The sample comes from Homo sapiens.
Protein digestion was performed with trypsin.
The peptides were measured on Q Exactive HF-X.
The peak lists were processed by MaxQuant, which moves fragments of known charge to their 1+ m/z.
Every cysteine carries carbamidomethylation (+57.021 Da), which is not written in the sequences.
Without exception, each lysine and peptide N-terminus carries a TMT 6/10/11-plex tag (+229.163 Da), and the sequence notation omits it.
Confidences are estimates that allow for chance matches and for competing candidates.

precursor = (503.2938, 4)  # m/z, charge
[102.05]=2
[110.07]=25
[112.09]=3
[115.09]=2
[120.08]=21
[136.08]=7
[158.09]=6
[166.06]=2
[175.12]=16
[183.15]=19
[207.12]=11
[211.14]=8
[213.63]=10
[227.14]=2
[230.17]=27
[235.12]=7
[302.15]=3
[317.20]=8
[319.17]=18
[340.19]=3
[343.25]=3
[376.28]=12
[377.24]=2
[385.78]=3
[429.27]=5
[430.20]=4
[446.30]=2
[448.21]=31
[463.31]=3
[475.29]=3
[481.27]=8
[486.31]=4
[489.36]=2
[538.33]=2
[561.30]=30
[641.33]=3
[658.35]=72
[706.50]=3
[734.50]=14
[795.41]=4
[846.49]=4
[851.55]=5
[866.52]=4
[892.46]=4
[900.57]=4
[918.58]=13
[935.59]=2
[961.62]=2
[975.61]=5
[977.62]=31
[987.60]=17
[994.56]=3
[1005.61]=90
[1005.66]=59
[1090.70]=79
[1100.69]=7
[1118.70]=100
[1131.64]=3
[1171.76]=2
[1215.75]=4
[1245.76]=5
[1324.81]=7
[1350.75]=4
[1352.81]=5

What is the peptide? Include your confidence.
FKPSSLPHPLEGSR, probability 99%

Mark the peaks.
{"imm. E": 102.05, "imm. H": 110.07, "imm. R-NH3": 112.09, "imm. F": 120.08, "y1-NH3": 158.09, "y1": 175.12, "LP-CO internal": 183.15, "PH-CO internal": 207.12, "LP internal": 211.14, "tag ion": 230.17, "PH internal": 235.12, "y3-NH3": 302.15, "y3": 319.17, "PLE internal": 340.19, "b1": 377.24, "y4-H2O": 430.20, "y4": 448.21, "y5": 561.30, "y6-NH3": 641.33, "y6": 658.35, "a2": 706.50, "b2": 734.50, "y7": 795.41, "y8": 892.46, "b4-H2O": 900.57, "b4": 918.58, "a5": 977.62, "b5-H2O": 987.60, "b5": 1005.61, "a6": 1090.70, "b6-H2O": 1100.69, "b6": 1118.70, "b7": 1215.75, "a8": 1324.81, "b8": 1352.81}

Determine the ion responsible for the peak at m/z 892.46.
m/z 892.46 represents y8, namely the last 8 residues (PHPLEGSR), charge 1+.